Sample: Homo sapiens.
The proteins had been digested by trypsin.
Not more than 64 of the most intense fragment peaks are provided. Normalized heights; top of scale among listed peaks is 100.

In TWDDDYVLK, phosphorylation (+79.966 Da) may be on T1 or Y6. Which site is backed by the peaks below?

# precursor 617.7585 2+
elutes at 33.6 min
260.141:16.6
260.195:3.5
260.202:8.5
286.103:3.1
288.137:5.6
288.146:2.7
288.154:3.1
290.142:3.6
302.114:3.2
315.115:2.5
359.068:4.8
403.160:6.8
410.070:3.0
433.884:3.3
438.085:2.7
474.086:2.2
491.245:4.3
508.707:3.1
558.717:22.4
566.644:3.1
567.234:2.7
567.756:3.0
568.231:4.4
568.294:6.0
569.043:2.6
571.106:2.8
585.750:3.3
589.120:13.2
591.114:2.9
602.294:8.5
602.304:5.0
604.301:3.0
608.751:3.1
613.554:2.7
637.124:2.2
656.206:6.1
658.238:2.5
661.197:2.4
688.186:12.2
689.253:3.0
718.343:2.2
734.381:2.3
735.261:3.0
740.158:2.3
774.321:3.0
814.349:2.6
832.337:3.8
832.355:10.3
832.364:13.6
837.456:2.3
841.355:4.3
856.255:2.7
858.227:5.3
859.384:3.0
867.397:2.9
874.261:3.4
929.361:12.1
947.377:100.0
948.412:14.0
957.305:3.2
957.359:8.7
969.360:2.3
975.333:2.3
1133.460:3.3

Y6 accounts for y4 at 602.294, y6 at 832.355 and y7 at 947.377, which T1 cannot do. The modified site is Y6, giving TWDDDY[Phospho]VLK.

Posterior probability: 0.99
Matched peaks: [(260.141, "a2"), (260.195, "y2"), (288.137, "b2"), (302.114, "WD internal"), (403.160, "b3"), (558.717, "y8-NH3++"), (567.234, "y8++"), (589.120, "DDDY[Phospho] internal"), (602.294, "y4"), (608.751, "precursor-H2O++"), (814.349, "y6-H2O"), (832.355, "y6"), (858.227, "b6-H2O"), (929.361, "y7-H2O"), (947.377, "y7"), (957.305, "b7-H2O"), (1133.460, "y8")]